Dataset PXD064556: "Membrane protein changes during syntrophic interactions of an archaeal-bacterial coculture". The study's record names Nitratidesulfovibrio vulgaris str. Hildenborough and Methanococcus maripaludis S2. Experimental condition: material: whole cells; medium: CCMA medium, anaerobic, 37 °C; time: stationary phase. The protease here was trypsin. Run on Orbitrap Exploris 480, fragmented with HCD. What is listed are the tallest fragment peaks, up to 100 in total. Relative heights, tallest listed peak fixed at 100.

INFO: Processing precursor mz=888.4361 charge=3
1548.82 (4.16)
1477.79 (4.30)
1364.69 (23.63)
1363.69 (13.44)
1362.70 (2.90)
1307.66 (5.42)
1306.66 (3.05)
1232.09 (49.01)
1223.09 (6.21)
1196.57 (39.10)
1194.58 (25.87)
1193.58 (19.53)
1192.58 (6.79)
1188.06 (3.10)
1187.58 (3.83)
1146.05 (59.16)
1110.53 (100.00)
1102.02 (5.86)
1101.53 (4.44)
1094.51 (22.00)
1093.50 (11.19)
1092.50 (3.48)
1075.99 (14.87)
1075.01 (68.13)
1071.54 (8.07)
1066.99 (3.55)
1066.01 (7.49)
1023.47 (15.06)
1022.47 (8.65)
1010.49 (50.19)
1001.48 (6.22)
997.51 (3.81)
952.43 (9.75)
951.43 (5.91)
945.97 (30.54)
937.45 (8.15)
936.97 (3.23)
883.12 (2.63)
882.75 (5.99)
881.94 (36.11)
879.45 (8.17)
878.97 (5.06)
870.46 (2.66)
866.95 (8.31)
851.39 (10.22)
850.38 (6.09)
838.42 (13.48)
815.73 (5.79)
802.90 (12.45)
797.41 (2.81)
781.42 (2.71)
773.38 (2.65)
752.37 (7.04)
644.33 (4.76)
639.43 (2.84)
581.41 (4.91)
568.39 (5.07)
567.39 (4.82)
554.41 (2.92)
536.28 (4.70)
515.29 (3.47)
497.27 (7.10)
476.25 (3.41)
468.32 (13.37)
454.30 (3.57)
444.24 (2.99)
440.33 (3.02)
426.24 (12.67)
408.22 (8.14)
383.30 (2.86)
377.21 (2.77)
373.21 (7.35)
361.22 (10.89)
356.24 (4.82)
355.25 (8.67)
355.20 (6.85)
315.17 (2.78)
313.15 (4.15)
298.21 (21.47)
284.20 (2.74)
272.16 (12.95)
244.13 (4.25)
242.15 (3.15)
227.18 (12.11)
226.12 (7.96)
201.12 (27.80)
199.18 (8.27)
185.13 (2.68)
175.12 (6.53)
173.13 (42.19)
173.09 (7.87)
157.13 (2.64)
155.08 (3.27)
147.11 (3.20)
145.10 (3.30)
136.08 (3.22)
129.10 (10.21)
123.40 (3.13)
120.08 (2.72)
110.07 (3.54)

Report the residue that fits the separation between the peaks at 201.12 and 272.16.
Gap: 71.04 | Match: alanine (A) | Residue mass: 71.04

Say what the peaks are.
175.12 y1 +R; 361.22 y3 +VS; 476.25 y4 +D; 752.37 y13^2; 802.90 y14^2 +T; 838.42 y15^2 +A; 881.94 y16^2 +S; 945.97 y17^2 +Q; 1010.49 y18^2 +Q(+0.98); 1075.01 y19^2 +E; 1110.53 y20^2 +A; 1146.05 y21^2 +A; 1196.57 y22^2 +T; 1232.09 y23^2 +A; 201.12 b2 +SI; 272.16 b3 +A; 373.21 b4 +T; 444.24 b5 +A; 515.29 b6 +A; 644.33 b7 +E; 773.38 b8 +Q(+0.98); 936.97 y17-H2O^2; 937.45 y17-NH3^2; 1001.48 y18-H2O^2; 1066.01 y19-H2O^2; 1101.53 y20-H2O^2; 1102.02 y20-NH3^2; 1187.58 y22-H2O^2; 1188.06 y22-NH3^2; 1223.09 y23-H2O^2; 355.20 b4-H2O; 426.24 b5-H2O; 497.27 b6-H2O; 1192.58 b23-H2O^2; 173.13 a2; 882.75 p-NH3^3; 145.10 int. AT-CO; 155.08 int. AT-H2O; 157.13 int. IA-CO; 173.09 int. AT; 185.13 int. IA; 226.12 int. ATA-H2O; 244.13 int. ATA; 315.17 int. ATAA

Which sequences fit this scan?
SIATAAEQ(+0.98)QSATSEEINRAVEDVSR
Confidence in the match: 0.98

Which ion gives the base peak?
The peak at m/z 1110.53 is the ion y20^2, which here means the last 20 residues (AEQQSATSEEINRAVEDVSR), charge 2+.

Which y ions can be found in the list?
y1, y3, y4, y13, y14, y15, y16, y17, y18, y19, y20, y21, y22 and y23.

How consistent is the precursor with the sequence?
Calculated m/z 888.4300 implies an error of +6.9 ppm.

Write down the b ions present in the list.
b2, b3, b4, b5, b6, b7 and b8.